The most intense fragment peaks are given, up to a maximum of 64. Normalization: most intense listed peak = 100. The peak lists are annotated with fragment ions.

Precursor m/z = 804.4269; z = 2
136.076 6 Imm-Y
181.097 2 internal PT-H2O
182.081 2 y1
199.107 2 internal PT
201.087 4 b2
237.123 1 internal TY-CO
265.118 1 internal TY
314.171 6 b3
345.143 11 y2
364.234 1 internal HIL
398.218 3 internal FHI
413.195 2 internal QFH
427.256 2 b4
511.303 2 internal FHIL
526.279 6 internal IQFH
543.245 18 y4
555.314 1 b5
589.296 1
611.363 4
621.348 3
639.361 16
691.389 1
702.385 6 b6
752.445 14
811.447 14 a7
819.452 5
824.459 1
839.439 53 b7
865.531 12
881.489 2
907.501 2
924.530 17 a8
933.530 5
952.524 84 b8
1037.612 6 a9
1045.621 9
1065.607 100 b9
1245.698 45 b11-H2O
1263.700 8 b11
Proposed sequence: AELIQFHILPTYY
Confidence in the match: 99%
Modifications: none | Precursor mass error: -0.2 ppm | Explained intensity: 84% | Bond coverage: 10 of 12 | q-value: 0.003 | Residues whose order the peaks leave open: A1-E2, P10-T11

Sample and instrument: The protease here was trypsin. These spectra were measured on Q Exactive.